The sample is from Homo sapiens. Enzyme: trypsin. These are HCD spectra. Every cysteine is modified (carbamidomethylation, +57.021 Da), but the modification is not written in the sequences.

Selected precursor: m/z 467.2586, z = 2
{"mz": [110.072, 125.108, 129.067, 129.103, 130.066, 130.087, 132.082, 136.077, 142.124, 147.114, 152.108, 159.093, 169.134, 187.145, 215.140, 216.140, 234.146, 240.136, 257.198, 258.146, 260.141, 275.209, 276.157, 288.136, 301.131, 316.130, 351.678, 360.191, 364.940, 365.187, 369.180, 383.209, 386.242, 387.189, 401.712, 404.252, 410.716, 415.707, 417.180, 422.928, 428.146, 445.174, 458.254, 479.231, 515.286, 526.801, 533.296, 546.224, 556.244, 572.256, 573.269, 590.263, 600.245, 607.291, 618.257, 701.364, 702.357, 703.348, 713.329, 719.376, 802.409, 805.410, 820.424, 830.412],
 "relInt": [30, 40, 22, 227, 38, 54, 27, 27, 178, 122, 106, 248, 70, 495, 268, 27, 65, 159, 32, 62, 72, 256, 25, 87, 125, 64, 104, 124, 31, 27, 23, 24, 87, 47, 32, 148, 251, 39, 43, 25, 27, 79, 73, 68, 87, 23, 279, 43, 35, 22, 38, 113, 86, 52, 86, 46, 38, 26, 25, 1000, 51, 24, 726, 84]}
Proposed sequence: LTWEEKK (prob. 99%)
Modifications: none
Monoisotopic mass: 932.4967 Da
Share of listed intensity explained: 75%
Cleavages seen: 6 of 6
Order not shown by the fragments: none
Fragment matches:
y5: 719.376
y6: 820.424
a2: 187.145
y4: 533.296
b2: 215.140
y2: 275.209
y6++: 410.716
immonium W: 159.093
y1-H2O: 129.103
y3: 404.252
y5++: 360.191
y1: 147.114
y5-NH3++: 351.678
y4-H2O: 515.286
y3-H2O: 386.242
internal-TW: 288.136
internal-WEE: 445.174
prec-H2O++: 458.254
internal-TW-CO: 260.141
internal-WE: 316.130
y4-H2O++: 258.146
y1-NH3: 130.087
y6-H2O: 802.409
internal-EEK: 387.189
y5-H2O: 701.364
internal-TWEE: 546.224
internal-TWE: 417.180
internal-WEEK: 573.269
y6-H2O++: 401.712
y2-H2O: 257.198
b3-H2O: 383.209
internal-EEK-H2O: 369.180